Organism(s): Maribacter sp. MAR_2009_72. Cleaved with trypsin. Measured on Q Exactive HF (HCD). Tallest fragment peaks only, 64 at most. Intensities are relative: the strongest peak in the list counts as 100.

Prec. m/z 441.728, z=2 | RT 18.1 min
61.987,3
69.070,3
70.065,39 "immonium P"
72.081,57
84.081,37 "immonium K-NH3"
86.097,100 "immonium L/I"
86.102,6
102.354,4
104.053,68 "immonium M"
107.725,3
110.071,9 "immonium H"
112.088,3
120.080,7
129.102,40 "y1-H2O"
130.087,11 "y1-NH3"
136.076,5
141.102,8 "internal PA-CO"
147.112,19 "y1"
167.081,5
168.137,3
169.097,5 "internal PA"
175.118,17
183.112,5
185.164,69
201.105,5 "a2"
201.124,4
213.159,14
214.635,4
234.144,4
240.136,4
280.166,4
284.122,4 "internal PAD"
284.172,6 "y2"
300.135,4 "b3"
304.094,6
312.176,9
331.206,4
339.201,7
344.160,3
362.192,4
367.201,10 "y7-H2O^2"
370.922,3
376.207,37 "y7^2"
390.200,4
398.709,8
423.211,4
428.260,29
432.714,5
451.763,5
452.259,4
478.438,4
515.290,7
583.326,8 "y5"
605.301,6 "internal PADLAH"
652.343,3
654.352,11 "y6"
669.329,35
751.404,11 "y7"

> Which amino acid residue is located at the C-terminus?
K (lysine).

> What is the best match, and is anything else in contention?
MPADLAHK
Estimated confidence: very likely

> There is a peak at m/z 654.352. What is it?
Identity of m/z 654.352: y6 - the last 6 residues (ADLAHK), charge 1+.